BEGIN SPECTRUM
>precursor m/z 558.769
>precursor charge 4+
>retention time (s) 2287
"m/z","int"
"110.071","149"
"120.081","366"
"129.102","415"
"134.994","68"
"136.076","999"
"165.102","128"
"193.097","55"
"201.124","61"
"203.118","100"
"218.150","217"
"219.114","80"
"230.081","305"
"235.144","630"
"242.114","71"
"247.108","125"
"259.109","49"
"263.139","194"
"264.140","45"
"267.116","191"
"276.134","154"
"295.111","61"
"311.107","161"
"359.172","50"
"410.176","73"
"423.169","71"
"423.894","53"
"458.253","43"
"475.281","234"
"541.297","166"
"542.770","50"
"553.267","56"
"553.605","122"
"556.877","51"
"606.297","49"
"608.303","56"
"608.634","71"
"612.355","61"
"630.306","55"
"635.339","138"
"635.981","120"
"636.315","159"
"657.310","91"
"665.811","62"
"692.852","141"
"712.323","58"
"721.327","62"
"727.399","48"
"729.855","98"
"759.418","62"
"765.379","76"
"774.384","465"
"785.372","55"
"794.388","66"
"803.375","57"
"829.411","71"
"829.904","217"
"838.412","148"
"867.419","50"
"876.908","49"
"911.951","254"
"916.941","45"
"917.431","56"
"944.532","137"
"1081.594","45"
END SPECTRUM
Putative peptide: VYM[+15.9949]FQYDSTHGKFHGTVKA, 99%
Modified residues: oxidation on M3; Monoisotopic mass: 2231.0470 Da; Cleavages seen: 12 of 18; From protein: Glyceraldehyde-3-phosphate dehydrogenase (GAPDH, P04406); Position in protein: 44-62; Measured neutral mass: 2231.047 Da
Explained peaks: imm H 110.071, imm F 120.081, imm Y 136.076, y2-NH3 201.124, y2 218.150, a2 235.144, b2 263.139, internal-M[+15.9949]F-CO 267.116, internal-FQ 276.134, internal-M[+15.9949]F 295.111, internal-YM[+15.9949] 311.107, b3 410.176, internal-M[+15.9949]FQ 423.169, y12^3 423.894, y5-NH3 458.253, y5 475.281, y10^2 541.297, parent-CH4SO^4 542.770, y16^3 608.303, y16^3+i 608.634, y6 612.355, y12^2 635.339, y17^3 657.310, y13^2 692.852, y7 759.418, y14-H2O^2 765.379, y14^2 774.384, y15-H2O^2 829.411, y15-NH3^2 829.904, y15^2 838.412, y16^2 911.951, y9 944.532, y10 1081.594

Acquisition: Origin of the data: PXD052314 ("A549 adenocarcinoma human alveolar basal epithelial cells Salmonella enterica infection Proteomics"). Species in the dataset: Escherichia coli and Homo sapiens. The sample: strain: A549; material: cells. Enzyme field: none; sample not digested. Acquisition details: instrument Orbitrap Exploris 480, fragmentation HCD.